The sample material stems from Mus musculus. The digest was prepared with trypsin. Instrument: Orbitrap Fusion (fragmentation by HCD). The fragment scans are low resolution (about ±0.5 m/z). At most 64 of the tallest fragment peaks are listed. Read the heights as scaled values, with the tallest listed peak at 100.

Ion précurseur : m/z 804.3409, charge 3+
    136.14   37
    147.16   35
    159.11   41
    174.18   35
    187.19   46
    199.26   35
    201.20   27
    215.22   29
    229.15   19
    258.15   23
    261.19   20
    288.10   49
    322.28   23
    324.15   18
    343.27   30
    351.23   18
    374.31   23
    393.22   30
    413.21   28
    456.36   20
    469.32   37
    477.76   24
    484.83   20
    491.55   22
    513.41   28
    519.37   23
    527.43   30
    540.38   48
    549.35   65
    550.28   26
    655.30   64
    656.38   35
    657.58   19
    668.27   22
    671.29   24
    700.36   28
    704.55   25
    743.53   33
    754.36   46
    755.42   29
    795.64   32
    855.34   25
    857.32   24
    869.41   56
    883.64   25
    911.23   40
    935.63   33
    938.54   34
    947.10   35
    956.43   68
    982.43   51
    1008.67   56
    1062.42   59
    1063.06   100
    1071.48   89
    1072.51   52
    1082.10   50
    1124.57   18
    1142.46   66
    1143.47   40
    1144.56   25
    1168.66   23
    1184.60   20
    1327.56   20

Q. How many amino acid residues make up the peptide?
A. Residues: 23.

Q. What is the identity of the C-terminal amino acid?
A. R, arginine.

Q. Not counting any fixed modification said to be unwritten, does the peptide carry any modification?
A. Yes, the peptide is modified: acetylation on the N-terminus.

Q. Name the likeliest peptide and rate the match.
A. (ac)-MNPPEGASEEGGAADSDVDAFFR
Assignment confidence: 0.99

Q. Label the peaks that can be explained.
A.
  174.18 b1
  288.10 b2
  322.28 y2
  469.32 y3
  540.38 y4
  655.30 y5
  656.38 y5 iso1
  668.27 b6
  754.36 y6
  755.42 y6 iso1
  869.41 y7
  956.43 y8
  1062.42 y21²⁺
  1071.48 y9
  1072.51 y9 iso1
  1124.57 y10-H2O
  1142.46 y10
  1143.47 y10 iso1
  1327.56 y13

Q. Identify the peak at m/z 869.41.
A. The ion y7 accounts for m/z 869.41: the last 7 residues (DVDAFFR), charge 1+.

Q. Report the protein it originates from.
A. Isoform 7 of Kalirin (Kalrn, A2CG49-7), residues 1 to 23.

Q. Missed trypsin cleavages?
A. Count: 0.